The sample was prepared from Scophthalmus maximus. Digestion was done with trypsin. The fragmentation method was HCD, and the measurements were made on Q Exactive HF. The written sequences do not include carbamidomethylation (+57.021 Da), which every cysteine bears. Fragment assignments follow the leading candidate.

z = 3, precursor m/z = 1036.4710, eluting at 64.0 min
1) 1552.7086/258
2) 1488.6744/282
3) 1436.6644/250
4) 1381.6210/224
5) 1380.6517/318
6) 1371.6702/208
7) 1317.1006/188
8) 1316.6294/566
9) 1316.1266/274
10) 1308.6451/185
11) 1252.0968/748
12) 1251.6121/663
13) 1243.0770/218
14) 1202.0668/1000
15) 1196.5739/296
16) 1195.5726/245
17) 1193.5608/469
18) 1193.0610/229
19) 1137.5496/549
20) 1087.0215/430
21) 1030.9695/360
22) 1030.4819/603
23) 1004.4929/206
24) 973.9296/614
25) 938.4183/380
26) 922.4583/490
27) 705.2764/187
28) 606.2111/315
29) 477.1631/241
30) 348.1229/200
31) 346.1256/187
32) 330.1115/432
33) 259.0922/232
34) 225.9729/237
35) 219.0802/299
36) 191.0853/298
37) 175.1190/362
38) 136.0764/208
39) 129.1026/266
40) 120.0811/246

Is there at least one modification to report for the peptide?
No modifications to list.

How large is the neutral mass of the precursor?
Evaluating 3 × (m/z − 1.00728) gives 3106.391 Da.

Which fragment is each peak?
136.0764 imm(Y), 175.1190 y1, 191.0853 a2, 219.0802 b2, 259.0922 EE internal, 330.1115 b3-H2O, 346.1256 SEE internal, 348.1229 b3, 477.1631 b4, 606.2111 b5, 705.2764 b6, 922.4583 y7, 938.4183 y16^2+, 973.9296 y17^2+, 1030.4819 y18^2+, 1087.0215 y19^2+, 1137.5496 y20^2+, 1193.0610 y21-H2O^2+, 1193.5608 y21-NH3^2+, 1195.5726 y9, 1196.5739 y9 isotope, 1202.0668 y21^2+, 1243.0770 y22-NH3^2+, 1251.6121 y22^2+, 1316.1266 y23^2+, 1316.6294 y23^2+ isotope, 1380.6517 y24^2+, 1436.6644 y25-NH3^2+, 1488.6744 y26^2+, 1552.7086 y13

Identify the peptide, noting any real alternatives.
#1 MSEEEVETLLAGHEDANGCINYEELVR: secure

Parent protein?
Putative myosin light polypeptide 6-like (SMAX5B_014436, A0A2U9C0Z9), residues 120 to 146.

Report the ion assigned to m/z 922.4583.
The peak at m/z 922.4583 is the ion y7, which here means the last 7 residues (NYEELVR), charge 1+.

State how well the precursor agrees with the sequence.
Compared with the calculated m/z (1036.4693), the error amounts to +1.7 ppm.

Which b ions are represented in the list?
b2, b3, b4, b5 and b6.